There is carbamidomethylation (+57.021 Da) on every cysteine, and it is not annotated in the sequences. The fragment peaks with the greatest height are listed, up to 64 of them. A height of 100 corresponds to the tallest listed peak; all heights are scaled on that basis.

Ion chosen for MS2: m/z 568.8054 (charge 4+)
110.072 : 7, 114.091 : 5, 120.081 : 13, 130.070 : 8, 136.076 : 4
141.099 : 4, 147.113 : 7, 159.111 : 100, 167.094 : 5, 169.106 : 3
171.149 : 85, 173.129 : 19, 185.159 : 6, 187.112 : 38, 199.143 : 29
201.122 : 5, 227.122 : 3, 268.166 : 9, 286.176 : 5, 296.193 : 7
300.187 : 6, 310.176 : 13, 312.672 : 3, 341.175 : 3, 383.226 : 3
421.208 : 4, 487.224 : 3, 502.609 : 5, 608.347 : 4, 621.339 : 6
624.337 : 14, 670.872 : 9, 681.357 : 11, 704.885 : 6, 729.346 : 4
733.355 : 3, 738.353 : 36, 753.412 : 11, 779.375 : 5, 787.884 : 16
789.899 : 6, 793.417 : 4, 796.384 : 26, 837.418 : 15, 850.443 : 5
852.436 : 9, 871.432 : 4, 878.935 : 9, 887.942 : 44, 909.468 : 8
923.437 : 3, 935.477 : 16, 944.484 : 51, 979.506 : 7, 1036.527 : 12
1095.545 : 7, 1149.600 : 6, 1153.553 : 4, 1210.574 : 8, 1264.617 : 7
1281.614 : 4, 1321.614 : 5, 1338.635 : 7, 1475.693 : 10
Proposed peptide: none found
Observed mass: 2271.192 Da

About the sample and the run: Sample source (organism): Homo sapiens. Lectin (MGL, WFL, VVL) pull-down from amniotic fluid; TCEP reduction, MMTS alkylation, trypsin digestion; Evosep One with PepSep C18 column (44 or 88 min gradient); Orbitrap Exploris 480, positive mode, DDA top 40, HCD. The sample: material: amniotic fluid. The protease used was trypsin. Measured on Orbitrap Exploris 480.